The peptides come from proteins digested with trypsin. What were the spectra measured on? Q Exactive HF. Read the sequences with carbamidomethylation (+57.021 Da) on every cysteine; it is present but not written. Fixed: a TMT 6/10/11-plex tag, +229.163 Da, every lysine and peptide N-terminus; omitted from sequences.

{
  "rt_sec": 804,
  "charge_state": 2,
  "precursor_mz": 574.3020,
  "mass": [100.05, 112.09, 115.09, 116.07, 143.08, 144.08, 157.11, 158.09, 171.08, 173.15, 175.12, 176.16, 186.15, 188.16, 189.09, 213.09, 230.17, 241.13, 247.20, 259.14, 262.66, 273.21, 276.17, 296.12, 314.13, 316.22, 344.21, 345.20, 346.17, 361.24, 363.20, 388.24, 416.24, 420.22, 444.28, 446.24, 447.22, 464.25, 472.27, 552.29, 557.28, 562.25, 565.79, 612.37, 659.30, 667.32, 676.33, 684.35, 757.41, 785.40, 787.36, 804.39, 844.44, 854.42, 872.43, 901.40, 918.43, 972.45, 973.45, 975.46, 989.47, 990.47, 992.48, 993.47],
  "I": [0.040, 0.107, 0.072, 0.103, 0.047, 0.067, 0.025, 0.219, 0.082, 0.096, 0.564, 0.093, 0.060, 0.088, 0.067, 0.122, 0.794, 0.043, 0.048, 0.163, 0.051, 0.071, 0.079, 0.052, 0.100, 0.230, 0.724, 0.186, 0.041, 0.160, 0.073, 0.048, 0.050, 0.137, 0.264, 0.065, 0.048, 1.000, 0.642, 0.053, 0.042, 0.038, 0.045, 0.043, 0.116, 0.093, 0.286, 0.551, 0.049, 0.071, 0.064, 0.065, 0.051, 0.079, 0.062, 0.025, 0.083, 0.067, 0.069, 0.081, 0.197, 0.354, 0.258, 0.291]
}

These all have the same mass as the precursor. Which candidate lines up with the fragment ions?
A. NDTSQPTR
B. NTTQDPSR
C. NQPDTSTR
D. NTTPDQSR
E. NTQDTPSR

Best fit: C
Totals of matched b and y ions: 5 for A, 3 for B, 11 for C, 3 for D and 3 for E.

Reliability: 0.99
Fragment ions:
mz,ion
112.09,immonium R-17
157.11,y1-18
158.09,y1-17
171.08,internal TS-18
175.12,y1
189.09,internal TS
213.09,internal PD
230.17,intact tag
259.14,y2-17
276.17,y2
296.12,internal PDT-18
314.13,internal PDT
316.22,a1
344.21,b1
346.17,y3-17
363.20,y3
444.28,a2
446.24,y4-18
447.22,y4-17
464.25,y4
472.27,b2
562.25,y5-17
565.79,precursor-17^2+
659.30,y6-17
667.32,b4-17
676.33,y6
684.35,b4
757.41,a5
785.40,b5
787.36,y7-17
804.39,y7
844.44,a6
854.42,b6-18
872.43,b6